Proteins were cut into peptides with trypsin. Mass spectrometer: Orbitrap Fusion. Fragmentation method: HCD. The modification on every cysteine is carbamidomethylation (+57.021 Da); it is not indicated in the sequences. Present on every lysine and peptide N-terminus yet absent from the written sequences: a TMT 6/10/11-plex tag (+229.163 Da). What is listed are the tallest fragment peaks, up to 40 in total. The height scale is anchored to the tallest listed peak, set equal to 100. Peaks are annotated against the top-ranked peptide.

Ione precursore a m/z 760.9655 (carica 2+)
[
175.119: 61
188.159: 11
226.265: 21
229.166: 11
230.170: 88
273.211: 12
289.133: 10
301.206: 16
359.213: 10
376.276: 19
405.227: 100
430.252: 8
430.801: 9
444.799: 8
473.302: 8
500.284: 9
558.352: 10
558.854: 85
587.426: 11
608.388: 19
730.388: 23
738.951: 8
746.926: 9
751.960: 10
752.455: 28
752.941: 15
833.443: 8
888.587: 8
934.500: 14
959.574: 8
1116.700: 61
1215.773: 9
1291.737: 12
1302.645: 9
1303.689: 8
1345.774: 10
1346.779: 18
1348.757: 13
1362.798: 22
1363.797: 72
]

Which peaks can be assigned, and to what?
175.119: y1 +R
405.227: y3 +VM
934.500: y8
587.426: b1 +K
888.587: b4 +TTV
444.799: b4++
1116.700: b6 +LD
558.854: b6++
1215.773: b7 +V
608.388: b7++
289.133: y2-NH3
751.960: precursor-H2O++
752.455: precursor-NH3++
230.170: whole tag

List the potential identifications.
1) KTTVLDVMR, high, 99%

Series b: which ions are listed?
b1, b4, b6 and b7.